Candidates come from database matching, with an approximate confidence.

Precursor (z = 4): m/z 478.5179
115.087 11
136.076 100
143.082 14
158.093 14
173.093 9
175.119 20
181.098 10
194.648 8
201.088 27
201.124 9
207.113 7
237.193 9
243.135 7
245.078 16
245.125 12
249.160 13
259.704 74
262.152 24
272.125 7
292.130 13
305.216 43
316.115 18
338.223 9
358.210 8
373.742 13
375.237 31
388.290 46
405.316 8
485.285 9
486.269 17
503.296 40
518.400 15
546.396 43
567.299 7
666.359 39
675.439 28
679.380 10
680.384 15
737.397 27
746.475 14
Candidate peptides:
1. K[TMTpro]LEAAEDIAYQLSR (90%)
2. [TMTpro]-KLEAAEDIAYQLSR (5%)
The fragments leave the site open.
Elemental formula: C78[13C]7H140N20[15N]2O27
Monoisotopic mass: 1910.0434 Da
Intensity explained: 76%
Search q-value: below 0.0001
Measured neutral mass: 1910.042 Da
Order not fixed by the main ion series: K1-L2, A5-I8
What each peak is (first sequence): 175.119 y1; 262.152 y2; 375.237 y3; 503.296 y4; 666.359 y5; 737.397 y6; 546.396 b2; 675.439 b3; 338.223 b3^2; 746.475 b4; 373.742 b4^2; 158.093 y1-NH3; 245.125 y2-NH3; 358.210 y3-NH3; 485.285 y4-H2O; 486.269 y4-NH3; 405.316 a1; 518.400 a2; 115.087 int(AA-CO); 143.082 int(AA); 173.093 int(EA-CO); 201.088 int(EA); 201.124 int(LS); 243.135 int(LE); 245.078 int(ED); 272.125 int(EAA); 292.130 int(YQ); 316.115 int(AED); 136.076 immonium Y; 305.216 whole tag

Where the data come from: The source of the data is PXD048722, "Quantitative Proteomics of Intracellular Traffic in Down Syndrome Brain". Sample source (organism): Mus musculus. The study asks whether chronic fluoxetine treatment in young adulthood changes the synaptic proteome of the cerebral cortex in the Ts65Dn Down syndrome mouse model compared with euploid littermates. Male trisomic and euploid mice received fluoxetine or water from 28 to 88 days of age (4 per group), and synaptic fractions were compared by multiplexed quantitative proteomics. Sample details: strain: Ts65Dn x B6C3F1 offspring; material: cerebral cortex synaptic fraction; extract: Triton-insoluble synaptic fraction. enzyme=trypsin. Instrument for these spectra: Orbitrap Fusion.